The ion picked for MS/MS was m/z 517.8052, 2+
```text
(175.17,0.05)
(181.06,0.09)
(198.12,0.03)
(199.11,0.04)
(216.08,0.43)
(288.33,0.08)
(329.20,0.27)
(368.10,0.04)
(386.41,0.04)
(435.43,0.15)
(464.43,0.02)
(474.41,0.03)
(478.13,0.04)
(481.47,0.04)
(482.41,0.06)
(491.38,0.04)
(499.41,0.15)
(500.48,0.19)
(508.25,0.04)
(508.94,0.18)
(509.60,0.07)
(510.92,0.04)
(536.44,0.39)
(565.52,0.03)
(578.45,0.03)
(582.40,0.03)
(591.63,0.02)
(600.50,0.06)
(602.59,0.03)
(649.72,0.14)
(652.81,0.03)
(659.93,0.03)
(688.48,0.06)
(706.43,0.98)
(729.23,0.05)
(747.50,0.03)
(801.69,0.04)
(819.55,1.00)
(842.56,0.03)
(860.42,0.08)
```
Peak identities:
y7 819.55
y6 706.43
b2 216.08
y4 536.44
b3 329.20
p-H2O++ 508.94
b5 499.41
y3 435.43
y5 649.72
b8 860.42
y2 288.33
b5-NH3 482.41
y6-H2O 688.48
b6 600.50
y1 175.17
b2-NH3 199.11
b4 386.41
y7-H2O 801.69
b5-H2O 481.47
b7 747.50
y8++ 474.41
b6-H2O 582.40
b2-H2O 198.12
b8-H2O 842.56
Proposed peptide: SQLGLTFIR (prob. 99%)
Mods: none | Elemental formula: C47H79N13O13 | Theoretical neutral mass: 1033.5920 Da | Precursor mass error: +3.7 ppm | Backbone bonds with an ion: 8 of 8 | Neutral mass: 1033.596 Da

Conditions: Experimental condition: material: root nodule bacteroids. Enzymatic digestion was performed using trypsin. Fragmentation by CID; spectra measured on LTQ Orbitrap. Fragments were measured at unit resolution, so match them within 0.5 m/z.